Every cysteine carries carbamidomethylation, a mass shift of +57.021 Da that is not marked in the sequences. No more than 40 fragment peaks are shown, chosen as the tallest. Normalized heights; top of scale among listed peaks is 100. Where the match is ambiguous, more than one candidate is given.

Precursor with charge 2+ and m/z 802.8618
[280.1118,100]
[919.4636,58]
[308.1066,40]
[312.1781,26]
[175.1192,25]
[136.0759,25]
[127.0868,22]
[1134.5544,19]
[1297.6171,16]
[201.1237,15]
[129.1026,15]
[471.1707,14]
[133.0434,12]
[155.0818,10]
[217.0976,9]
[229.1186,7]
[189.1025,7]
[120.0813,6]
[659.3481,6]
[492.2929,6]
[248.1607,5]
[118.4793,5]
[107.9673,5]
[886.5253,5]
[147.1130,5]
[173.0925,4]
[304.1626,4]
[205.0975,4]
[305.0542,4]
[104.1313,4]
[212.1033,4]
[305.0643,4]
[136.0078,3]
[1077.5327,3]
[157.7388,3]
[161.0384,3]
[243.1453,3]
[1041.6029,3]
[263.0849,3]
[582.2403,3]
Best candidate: CFYGGTPYGGQIER - 99%
Modifications: only the fixed ones | Chemical formula: C71H101N19O22S | Monoisotopic mass: 1603.7089 Da | Mass error: +0.1 ppm | Share of listed intensity explained: 64% | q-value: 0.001 | Taxon: Mus musculus | Precursor neutral mass: 1603.709 Da | Specificity: one end was not made by the enzyme | Order not shown by the fragments: C1-F2, G5-T6, P7-Y8, G9-I12
Ion assignments:
[280.1118,100] a2
[919.4636,58] y8
[308.1066,40] b2
[312.1781,26] ?
[175.1192,25] y1
[136.0759,25] Y immonium
[127.0868,22] ?
[1134.5544,19] y11
[1297.6171,16] y12
[201.1237,15] ?
[129.1026,15] ?
[471.1707,14] b3
[133.0434,12] a1
[155.0818,10] ?
[217.0976,9] ?
[229.1186,7] ?
[189.1025,7] ?
[120.0813,6] F immonium
[659.3481,6] y6
[492.2929,6] ?
[248.1607,5] ?
[118.4793,5] ?
[107.9673,5] ?
[886.5253,5] ?
[147.1130,5] ?
[173.0925,4] ?
[304.1626,4] y2
[205.0975,4] ?
[305.0542,4] ?
[104.1313,4] ?
[212.1033,4] ?
[305.0643,4] ?
[136.0078,3] ?
[1077.5327,3] y10
[157.7388,3] ?
[161.0384,3] ?
[243.1453,3] ?
[1041.6029,3] ?
[263.0849,3] ?
[582.2403,3] ?

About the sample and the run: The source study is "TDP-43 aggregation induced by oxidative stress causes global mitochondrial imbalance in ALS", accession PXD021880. This sample is of Mus musculus origin. Proteins were cut into peptides with trypsin. MS instrument: Q Exactive HF. Processing: isotope clusters collapsed and converted to charge 1; other peaks left as measured.